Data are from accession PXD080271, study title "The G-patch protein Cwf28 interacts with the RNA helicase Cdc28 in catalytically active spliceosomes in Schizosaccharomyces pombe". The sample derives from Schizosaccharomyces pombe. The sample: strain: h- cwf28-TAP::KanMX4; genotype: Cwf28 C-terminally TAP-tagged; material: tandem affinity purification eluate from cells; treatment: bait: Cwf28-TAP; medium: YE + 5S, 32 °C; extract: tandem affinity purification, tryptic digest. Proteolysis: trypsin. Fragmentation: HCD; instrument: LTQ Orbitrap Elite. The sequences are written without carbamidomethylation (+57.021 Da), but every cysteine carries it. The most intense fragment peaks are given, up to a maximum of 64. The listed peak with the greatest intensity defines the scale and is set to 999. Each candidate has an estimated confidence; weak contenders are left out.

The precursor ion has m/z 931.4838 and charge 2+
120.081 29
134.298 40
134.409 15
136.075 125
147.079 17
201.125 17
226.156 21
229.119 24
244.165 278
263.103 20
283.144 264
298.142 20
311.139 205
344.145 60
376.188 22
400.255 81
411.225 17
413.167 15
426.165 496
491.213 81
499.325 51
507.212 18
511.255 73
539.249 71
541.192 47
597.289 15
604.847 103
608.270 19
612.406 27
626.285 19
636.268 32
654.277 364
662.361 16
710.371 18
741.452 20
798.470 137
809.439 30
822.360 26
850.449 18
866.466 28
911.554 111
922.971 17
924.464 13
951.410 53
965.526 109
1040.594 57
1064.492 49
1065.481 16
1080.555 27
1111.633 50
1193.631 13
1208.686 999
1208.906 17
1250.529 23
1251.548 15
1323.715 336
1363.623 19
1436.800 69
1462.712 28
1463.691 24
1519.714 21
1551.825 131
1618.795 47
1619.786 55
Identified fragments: 244.165 y2 +PK | 400.255 y4 +GV | 499.325 y5 +V | 612.406 y6 +L | 741.452 y7 +E | 798.470 y8 +G | 911.554 y9 +L | 1040.594 y10 +E | 1111.633 y11 +A | 1208.686 y12 +P | 604.847 y12^2+ | 1323.715 y13 +D | 662.361 y13^2+ | 1436.800 y14 +L | 1551.825 y15 +D | 311.139 b2 +YF | 426.165 b3 +D | 539.249 b4 +L | 654.277 b5 +D | 822.360 b7 +PA | 951.410 b8 +E | 1064.492 b9 +L | 1462.712 b13 | 1618.795 b15 +GV | 226.156 y2-H2O | 636.268 b5-H2O | 283.144 a2 | 511.255 a4 | 626.285 a5 | 922.971 parent-NH3^2+ | 201.125 internal-DL-CO | 229.119 internal-DL | 263.103 internal-FD | 298.142 internal-PAE | 344.145 internal-DLD | 376.188 internal-FDL | 411.225 internal-PAEL | 413.167 internal-DPAE | 491.213 internal-FDLD | 597.289 internal-PAELGE | 120.081 imm(F) | 136.075 imm(Y) | 1619.786 b15 isotope
Candidate sequences:
* YFDLDPAELGELVGVPK - high, 99%
Mods: none
Molecular formula: C87H132N18O27
Calculated monoisotopic mass: 1860.9509 Da
Error: +1.1 ppm
Matched intensity: 90%
Backbone bonds with an ion: 13 of 16
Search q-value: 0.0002
Protein match: Pre-mRNA-splicing factor brr2 (brr2, Q9UT24)
Protein's organism: Schizosaccharomyces pombe
Neutral mass: 1860.953 Da
Order not shown by the fragments: Y1-F2, G14-V15, P16-K17